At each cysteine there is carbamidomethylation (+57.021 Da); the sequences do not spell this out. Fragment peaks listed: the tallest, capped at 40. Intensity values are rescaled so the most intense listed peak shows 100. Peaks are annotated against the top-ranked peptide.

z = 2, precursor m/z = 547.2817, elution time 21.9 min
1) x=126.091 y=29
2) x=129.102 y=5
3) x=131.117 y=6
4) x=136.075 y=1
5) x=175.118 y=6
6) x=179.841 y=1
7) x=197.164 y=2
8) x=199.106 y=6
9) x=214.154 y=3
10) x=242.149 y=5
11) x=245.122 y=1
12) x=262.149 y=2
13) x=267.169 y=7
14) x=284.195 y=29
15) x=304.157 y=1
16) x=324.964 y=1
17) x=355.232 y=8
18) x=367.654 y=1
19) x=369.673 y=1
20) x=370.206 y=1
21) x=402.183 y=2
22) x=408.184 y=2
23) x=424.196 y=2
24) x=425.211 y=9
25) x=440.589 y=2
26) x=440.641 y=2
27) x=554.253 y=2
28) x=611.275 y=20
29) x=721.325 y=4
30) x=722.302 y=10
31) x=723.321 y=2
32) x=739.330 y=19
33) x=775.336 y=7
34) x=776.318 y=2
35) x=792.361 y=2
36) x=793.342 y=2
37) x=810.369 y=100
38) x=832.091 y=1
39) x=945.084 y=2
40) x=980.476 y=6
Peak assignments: 175.12 is y1 +R, 262.15 is y2 +S, 425.21 is y3 +Y, 554.25 is y4 +E, 611.28 is y5 +G, 739.33 is y6 +Q, 810.37 is y7 +A, 284.20 is b2 +(ac)-LK, 355.23 is b3 +A, 242.15 is b4^2+ +Q, 245.12 is y2-17, 408.18 is y3-17, 721.33 is y6-18, 722.30 is y6-17, 792.36 is y7-18, 793.34 is y7-17, 267.17 is b2-17, 136.08 is immonium Y
Peptide matches:
#1 (ac)-LKAQGEYSR, probability 0.85
#2 LK(ac)AQGEYSR, probability 0.10
Mods: acetylation on the N-terminus; Chemical formula: C47H76N14O16; Matched intensity: 73%; Bond coverage: 7 of 8; Protein match: Coiled-coil domain-containing protein 89 (CCDC89, Q8N998); Location: 112-120; Species: Homo sapiens; Residues whose order the peaks leave open: L1-K2

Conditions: The sample derives from Homo sapiens. The proteins underwent trypsin digestion. Fragmentation method: HCD.